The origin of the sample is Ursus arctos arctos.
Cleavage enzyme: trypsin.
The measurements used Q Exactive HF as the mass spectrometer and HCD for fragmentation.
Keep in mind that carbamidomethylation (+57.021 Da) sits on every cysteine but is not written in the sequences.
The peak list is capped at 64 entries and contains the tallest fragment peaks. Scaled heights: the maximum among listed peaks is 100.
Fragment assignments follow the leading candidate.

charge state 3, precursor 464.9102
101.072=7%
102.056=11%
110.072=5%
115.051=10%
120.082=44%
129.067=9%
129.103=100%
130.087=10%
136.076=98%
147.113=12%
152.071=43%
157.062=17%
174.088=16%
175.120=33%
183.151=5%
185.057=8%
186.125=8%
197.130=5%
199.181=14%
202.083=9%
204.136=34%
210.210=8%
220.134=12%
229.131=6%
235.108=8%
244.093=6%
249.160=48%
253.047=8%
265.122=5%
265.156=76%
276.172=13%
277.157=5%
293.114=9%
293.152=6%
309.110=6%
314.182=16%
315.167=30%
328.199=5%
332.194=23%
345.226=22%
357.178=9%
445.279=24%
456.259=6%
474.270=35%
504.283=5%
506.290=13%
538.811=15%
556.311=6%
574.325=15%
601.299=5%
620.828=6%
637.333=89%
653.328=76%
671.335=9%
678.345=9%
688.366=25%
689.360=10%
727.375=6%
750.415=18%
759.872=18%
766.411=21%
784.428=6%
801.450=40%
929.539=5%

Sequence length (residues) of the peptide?
Residue count: 12.

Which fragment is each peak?
147.113 [y1], 204.136 [y2], 332.194 [y3], 445.279 [y4], 574.325 [y5], 688.366 [y6], 801.450 [y7], 929.539 [y8], 538.811 [y9 2+], 202.083 [b2], 129.103 [y1-H2O], 130.087 [y1-NH3], 186.125 [y2-H2O], 314.182 [y3-H2O], 315.167 [y3-NH3], 556.311 [y5-H2O], 671.335 [y6-NH3], 784.428 [y7-NH3], 185.057 [b2-NH3], 174.088 [a2], 357.178 [int(LNE)], 504.283 [int(DFKL)], 101.072 [immonium Q], 102.056 [immonium E], 120.082 [immonium F]

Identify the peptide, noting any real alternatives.
NSDFKLNELQGK
Chance of being right: 0.99
Runners-up: none close